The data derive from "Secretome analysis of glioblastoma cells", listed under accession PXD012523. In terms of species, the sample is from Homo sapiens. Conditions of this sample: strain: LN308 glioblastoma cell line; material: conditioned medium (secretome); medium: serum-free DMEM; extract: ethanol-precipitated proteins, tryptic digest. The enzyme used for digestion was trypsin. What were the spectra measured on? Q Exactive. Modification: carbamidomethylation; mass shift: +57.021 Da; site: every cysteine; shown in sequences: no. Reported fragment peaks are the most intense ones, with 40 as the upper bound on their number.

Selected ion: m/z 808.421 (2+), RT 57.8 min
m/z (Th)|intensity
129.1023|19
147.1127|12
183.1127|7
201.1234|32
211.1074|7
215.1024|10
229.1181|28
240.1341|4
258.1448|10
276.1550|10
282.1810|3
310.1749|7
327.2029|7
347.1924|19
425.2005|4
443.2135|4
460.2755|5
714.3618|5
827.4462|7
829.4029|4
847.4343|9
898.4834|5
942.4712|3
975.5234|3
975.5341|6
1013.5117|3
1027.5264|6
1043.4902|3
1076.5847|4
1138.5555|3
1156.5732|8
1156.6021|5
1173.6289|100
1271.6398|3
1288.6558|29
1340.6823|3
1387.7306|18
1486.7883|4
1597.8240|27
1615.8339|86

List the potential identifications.
EVVDPTKCNLLAEK (firm, 99%)

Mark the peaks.
147.1127 y1
276.1550 y2
347.1924 y3
460.2755 y4
847.4343 y7
975.5341 y8
1076.5847 y9
1173.6289 y10
1288.6558 y11
1387.7306 y12
1486.7883 y13
229.1181 b2
443.2135 b4
1043.4902 b9
1156.5732 b10
1340.6823 b12
129.1023 y1-H2O
258.1448 y2-H2O
1156.6021 y10-NH3
1271.6398 y11-NH3
211.1074 b2-H2O
310.1749 b3-H2O
425.2005 b4-H2O
1138.5555 b10-H2O
201.1234 a2
1615.8339 prec
215.1024 int(VD)
327.2029 int(PTK)
714.3618 int(PTKCNL)